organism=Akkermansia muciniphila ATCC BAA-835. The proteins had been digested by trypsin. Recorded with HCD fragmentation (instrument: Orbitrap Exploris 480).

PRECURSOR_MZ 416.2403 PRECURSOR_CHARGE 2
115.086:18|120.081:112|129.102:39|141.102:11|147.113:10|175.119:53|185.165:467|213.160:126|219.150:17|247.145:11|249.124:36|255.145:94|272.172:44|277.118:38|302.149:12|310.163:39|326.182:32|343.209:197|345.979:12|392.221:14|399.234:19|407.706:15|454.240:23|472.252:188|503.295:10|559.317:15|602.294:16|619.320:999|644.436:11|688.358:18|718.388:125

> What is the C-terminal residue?
It is arginine (R).

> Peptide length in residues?
It contains 7 residues.

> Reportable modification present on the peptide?
No, there is none to report.

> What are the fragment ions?
y1 at 175.119 | y2 at 272.172 | y3 at 343.209 | y4 at 472.252 | y5 at 619.320 | y5(2+) at 310.163 | y6 at 718.388 | b2 at 213.160 | y2-17 at 255.145 | y3-17 at 326.182 | y4-18 at 454.240 | y5-17 at 602.294 | a2 at 185.165 | int. VF-28 at 219.150 | int. VF at 247.145 | int. FE-28 at 249.124 | int. FE at 277.118 | immonium F at 120.081

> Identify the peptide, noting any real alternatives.
LVFEAPR
Confidence: high, 99%
Other candidates: none in contention